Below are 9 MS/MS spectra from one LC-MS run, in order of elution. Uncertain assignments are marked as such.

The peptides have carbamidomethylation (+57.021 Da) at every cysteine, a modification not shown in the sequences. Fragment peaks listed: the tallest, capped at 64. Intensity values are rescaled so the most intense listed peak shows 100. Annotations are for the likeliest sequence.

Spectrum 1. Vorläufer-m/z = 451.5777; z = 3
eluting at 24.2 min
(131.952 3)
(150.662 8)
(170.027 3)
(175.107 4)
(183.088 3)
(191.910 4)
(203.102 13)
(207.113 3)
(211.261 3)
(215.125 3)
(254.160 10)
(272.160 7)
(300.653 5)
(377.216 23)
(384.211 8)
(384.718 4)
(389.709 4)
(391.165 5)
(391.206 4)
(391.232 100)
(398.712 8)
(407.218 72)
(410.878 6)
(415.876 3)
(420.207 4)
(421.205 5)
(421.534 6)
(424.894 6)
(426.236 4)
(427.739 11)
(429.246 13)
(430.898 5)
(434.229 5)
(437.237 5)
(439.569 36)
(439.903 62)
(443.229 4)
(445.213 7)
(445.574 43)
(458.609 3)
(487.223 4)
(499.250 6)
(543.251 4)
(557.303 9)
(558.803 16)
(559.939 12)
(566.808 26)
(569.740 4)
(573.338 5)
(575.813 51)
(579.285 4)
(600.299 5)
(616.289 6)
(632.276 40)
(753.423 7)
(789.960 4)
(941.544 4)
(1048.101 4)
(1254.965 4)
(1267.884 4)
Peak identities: {"175.107": "a2", "203.102": "b2", "215.125": "y4++", "272.160": "a3", "377.216": "y7++", "384.211": "y11+++", "426.236": "int QTPV", "427.739": "y8++", "429.246": "y4", "445.574": "p-H2O+++", "499.250": "b5", "557.303": "y5", "566.808": "y11-H2O++", "575.813": "y11++", "600.299": "b6", "753.423": "y7"}
Proposed peptide: TTPAQTPVQPQGK
Match probability: 0.80
Runners-up: anything else (0.20)

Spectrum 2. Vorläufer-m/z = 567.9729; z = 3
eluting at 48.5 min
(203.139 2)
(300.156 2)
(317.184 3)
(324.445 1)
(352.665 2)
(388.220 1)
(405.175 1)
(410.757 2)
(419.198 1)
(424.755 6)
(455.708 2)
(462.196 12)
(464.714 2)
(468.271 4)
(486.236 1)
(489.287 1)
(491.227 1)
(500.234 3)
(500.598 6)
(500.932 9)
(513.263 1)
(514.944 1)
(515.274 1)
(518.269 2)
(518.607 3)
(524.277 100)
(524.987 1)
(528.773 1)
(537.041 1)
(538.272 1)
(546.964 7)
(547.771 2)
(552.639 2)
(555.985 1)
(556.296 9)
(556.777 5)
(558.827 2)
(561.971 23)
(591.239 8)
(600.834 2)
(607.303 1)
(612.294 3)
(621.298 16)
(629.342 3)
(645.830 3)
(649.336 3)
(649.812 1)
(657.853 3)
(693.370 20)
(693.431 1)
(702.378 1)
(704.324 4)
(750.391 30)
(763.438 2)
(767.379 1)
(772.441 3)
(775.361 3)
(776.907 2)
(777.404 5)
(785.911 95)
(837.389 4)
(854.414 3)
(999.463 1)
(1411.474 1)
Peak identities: {"203.139": "y2", "300.156": "y3-NH3", "317.184": "y3", "388.220": "y4", "419.198": "y10-NH3++", "424.755": "b8++", "468.271": "b9++", "518.269": "b5-NH3", "561.971": "p-H2O+++", "600.834": "b12++", "629.342": "b13++", "649.336": "b14-NH3++", "657.853": "b14++", "693.370": "b15++", "750.391": "b16++", "767.379": "y9", "776.907": "b17-H2O++", "777.404": "b17-NH3++", "785.911": "b17++", "837.389": "y10-NH3", "854.414": "y10"}
Proposed peptide: GQHVISLLSGHAGGANAL
Match probability: 0.90
Precursor error: +0.6 ppm; Cleavages seen: 8 of 17; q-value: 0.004; Order taken from the database: G1-L8, G10-A12

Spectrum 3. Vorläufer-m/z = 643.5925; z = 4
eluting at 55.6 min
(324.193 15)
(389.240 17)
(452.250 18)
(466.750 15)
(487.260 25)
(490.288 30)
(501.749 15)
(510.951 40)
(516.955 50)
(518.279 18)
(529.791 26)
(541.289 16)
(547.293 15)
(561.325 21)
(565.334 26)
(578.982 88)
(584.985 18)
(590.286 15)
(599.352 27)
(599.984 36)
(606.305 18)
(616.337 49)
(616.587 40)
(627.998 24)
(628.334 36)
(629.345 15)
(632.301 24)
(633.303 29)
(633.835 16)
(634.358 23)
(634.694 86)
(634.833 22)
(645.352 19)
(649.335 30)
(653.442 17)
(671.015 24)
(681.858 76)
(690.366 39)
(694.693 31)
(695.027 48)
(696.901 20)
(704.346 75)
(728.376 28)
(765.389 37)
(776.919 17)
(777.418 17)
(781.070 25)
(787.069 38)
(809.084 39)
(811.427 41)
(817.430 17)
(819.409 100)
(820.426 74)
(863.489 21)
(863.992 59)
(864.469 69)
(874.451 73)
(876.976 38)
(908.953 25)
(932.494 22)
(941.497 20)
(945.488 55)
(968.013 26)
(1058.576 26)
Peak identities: {"389.240": "y3", "466.750": "y8++", "490.288": "y4", "501.749": "y9-NH3++", "561.325": "y5", "590.286": "y10++", "690.366": "y6", "696.901": "b14++", "776.919": "b15++", "777.418": "b15++ isotope", "787.069": "y22+++", "811.427": "b16-H2O++", "819.409": "y7", "820.426": "b16++", "876.976": "b17++", "932.494": "y8", "941.497": "b18++"}
Proposed peptide: LVGSQVGRPGVLTQCSLEEATELK
Match probability: 0.90
Precursor error: +1.4 ppm; Cleavages seen: 9 of 23; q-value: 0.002; Order taken from the database: L1-V2, G3-Q14, E22-K24

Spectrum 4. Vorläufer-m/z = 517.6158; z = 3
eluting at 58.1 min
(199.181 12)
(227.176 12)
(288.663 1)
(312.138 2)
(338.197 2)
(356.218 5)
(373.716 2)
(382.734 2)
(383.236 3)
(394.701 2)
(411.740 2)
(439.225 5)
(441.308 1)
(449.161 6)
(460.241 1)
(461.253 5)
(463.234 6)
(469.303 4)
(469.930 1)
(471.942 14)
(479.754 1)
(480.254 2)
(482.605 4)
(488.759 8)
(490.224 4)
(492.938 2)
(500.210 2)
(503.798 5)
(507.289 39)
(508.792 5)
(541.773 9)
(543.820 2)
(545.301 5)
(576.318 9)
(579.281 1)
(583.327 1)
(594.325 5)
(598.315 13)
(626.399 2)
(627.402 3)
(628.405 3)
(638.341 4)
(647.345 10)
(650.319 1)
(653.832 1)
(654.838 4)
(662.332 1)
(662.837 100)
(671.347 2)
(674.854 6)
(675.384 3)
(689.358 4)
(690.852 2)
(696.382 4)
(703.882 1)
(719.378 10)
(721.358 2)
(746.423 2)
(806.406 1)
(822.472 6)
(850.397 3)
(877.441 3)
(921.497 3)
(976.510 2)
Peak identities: {"199.181": "a2", "227.176": "b2", "356.218": "b3", "441.308": "a4", "460.241": "y7++", "469.303": "b4", "541.773": "y8++", "598.315": "y9++", "653.832": "y10-H2O++", "662.837": "y10++", "719.378": "y11++"}
Proposed peptide: ILEIYNALWPYR
Match probability: 0.75
Runners-up: anything else (0.25)

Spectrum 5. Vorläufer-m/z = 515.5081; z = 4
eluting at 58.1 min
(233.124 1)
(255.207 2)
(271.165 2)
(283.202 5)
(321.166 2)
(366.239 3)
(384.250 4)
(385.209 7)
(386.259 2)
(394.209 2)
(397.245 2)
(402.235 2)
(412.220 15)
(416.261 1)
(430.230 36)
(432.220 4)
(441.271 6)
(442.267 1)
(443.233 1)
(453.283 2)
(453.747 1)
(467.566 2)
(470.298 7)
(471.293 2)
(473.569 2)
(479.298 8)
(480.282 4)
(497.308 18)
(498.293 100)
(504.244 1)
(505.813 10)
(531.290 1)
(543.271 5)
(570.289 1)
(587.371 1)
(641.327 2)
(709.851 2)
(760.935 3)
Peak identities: {"432.220": "y4", "531.290": "y5", "570.289": "b6", "641.327": "b7", "709.851": "y14++"}
Proposed peptide: TAPQTAAPAGDGFLTEVGEAR
Match probability: 0.60
Runners-up: anything else (0.40)

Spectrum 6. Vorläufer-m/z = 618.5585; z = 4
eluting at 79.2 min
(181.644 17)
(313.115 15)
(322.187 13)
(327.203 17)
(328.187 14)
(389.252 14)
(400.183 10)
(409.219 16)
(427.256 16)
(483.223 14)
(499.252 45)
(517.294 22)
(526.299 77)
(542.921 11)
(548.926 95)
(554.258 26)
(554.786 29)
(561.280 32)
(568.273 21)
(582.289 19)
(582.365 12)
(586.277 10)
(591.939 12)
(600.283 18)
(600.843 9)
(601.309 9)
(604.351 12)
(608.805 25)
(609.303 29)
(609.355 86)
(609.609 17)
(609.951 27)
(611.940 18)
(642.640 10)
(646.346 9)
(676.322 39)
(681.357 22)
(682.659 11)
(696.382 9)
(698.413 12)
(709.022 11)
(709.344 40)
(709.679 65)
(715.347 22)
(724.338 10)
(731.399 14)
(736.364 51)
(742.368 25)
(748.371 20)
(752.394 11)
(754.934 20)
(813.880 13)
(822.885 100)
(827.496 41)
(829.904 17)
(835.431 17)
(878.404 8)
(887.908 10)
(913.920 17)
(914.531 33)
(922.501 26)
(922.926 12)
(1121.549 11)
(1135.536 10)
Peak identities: {"328.187": "b3", "427.256": "b4", "548.926": "y14+++", "591.939": "y15+++", "698.413": "b7", "715.347": "y19+++", "748.371": "y20+++", "813.880": "y14-H2O++", "822.885": "y14++", "878.404": "y15-H2O++", "913.920": "y16-H2O++", "922.926": "y16++"}
Proposed peptide: N[+0.9840]LVVTVAEPTFEATQQMMAHPR
Match probability: 0.25
Runners-up: anything else (0.75)

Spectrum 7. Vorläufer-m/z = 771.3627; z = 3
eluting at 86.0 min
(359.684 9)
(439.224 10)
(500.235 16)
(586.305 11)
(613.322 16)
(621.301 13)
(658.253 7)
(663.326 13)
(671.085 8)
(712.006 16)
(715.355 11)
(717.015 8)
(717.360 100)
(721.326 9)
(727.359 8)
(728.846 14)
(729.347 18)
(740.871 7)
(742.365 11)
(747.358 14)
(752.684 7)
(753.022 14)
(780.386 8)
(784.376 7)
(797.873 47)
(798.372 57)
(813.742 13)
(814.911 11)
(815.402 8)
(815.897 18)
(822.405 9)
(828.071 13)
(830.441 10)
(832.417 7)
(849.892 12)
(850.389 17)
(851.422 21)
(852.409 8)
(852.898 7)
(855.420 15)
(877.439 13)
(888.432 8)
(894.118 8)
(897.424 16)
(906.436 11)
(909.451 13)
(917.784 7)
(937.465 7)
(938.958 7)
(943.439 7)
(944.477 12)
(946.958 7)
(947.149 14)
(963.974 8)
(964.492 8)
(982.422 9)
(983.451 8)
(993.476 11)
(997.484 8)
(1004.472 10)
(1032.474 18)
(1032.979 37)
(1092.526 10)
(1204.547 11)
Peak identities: {"500.235": "b5", "613.322": "b6", "717.360": "y6", "727.359": "b7", "728.846": "y12++", "729.347": "y12++ isotope", "747.358": "y20+++", "784.376": "b8", "830.441": "y7", "849.892": "y15++", "850.389": "y15++ isotope", "855.420": "b9", "897.424": "y16-H2O++", "906.436": "y16++", "944.477": "y8", "1204.547": "b12"}
Proposed peptide: AAEDIINGASFDYNLPCIAEK selected as M+1
Match probability: 0.65
Runners-up: AAEDIINGASFDYN[+0.9840]LPCIAEK (0.05); AAEDIIN[+0.9840]GASFDYNLPCIAEK (0.05); anything else (0.25)

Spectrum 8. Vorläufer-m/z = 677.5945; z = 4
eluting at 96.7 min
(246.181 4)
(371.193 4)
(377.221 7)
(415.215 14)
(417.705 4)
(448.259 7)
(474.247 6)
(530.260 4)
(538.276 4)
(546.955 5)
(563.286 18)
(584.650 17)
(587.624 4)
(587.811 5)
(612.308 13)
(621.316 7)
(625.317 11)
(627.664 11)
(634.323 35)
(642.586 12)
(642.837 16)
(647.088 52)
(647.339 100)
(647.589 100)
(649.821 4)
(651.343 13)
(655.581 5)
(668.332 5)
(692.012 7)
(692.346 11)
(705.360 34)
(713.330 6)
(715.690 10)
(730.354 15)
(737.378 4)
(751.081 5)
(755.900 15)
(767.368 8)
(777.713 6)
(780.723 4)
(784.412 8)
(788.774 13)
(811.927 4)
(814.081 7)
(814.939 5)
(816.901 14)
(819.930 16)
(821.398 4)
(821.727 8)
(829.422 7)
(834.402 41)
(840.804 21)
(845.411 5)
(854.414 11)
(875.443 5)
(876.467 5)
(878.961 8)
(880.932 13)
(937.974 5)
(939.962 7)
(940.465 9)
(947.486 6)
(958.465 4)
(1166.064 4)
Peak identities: {"246.181": "y2", "377.221": "y3", "417.705": "y8++", "448.259": "y4", "474.247": "y9++", "563.286": "y5", "634.323": "y6", "705.360": "y7", "834.402": "y8", "947.486": "y9"}
Proposed peptide: MQQEALGMVETKGLTAAIEAADAMVK selected as M+1
Match probability: 0.65
Runners-up: MQ[+0.9840]QEALGMVETKGLTAAIEAADAMVK (0.15); MQQ[+0.9840]EALGMVETKGLTAAIEAADAMVK (0.05)

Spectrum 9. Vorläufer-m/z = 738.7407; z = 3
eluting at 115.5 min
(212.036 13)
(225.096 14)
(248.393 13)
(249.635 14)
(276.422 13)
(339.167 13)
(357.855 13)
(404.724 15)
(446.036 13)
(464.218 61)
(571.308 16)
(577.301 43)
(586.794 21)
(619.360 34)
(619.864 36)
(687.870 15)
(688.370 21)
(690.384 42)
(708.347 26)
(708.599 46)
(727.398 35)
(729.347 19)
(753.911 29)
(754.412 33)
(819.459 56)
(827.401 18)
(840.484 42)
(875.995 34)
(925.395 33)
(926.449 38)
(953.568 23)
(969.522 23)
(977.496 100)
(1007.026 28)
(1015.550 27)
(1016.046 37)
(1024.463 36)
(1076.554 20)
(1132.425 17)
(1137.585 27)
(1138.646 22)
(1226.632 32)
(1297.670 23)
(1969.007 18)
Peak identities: {"339.167": "b4-H2O", "464.218": "y4", "571.308": "b6", "577.301": "y5", "687.870": "y13++", "688.370": "y13++ isotope", "690.384": "y6", "840.484": "b9", "953.568": "b10", "977.496": "y9", "1007.026": "y20-NH3++", "1015.550": "y20++", "1016.046": "y20++ isotope", "1076.554": "y10", "1138.646": "b12"}
Proposed peptide: AIGDTLGLVIANVDTALLDAMK
Match probability: 0.90
Precursor error: +1.2 ppm; Cleavages seen: 9 of 21; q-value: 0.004; Order taken from the database: A1-I2, G3-L6, G7-V9, A11-N12, D14-A16, D19-K22

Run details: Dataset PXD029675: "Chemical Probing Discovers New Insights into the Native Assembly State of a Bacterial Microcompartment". Organism: Salmonella enterica subsp. enterica serovar Typhimurium str. LT2. The sample: strain: LT2; treatment: DSSO cross-linker. Protease: trypsin. Fragmentation: CID; instrument: Orbitrap Fusion Lumos.